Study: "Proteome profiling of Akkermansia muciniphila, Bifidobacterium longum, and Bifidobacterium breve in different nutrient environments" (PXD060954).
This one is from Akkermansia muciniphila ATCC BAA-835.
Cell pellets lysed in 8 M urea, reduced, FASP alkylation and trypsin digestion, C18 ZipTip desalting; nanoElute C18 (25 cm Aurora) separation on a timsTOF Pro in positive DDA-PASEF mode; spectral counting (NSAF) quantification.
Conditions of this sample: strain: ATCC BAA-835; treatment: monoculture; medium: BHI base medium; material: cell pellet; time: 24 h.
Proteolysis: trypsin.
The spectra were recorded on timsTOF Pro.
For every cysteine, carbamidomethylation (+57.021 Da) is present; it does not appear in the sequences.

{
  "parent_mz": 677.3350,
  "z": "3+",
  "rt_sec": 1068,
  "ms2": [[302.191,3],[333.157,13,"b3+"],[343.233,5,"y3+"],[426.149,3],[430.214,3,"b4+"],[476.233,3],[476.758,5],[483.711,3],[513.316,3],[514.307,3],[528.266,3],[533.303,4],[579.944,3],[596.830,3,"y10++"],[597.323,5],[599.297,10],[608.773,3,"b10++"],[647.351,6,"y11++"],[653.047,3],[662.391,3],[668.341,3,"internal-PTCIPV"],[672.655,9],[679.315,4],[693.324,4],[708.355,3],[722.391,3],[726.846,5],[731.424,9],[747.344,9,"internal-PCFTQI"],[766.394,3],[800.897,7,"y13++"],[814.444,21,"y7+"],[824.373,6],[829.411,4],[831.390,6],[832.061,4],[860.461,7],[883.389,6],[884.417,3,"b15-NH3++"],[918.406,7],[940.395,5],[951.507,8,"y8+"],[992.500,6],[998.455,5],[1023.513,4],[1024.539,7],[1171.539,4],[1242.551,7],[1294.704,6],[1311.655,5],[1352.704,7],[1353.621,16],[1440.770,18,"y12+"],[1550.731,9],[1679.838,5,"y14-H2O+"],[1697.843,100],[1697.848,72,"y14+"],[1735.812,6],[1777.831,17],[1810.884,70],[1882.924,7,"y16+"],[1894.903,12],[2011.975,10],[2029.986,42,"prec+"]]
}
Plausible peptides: {"FANPCFTQIHPTCIPVK": 0.99}
Modified residues: only the fixed ones
Chemical formula: C92H140N24O24S2
Mass error: -4.0 ppm
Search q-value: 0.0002
Protein match: succinate dehydrogenase (Amuc_0985, B2UQS9)
Residues: 265-281
Organism: Akkermansia muciniphila
Precursor neutral mass: 2028.983 Da
Cleavage: one end was not made by the enzyme
Order taken from the database: A2-N3, Q8-I9, P11-I14, P15-K17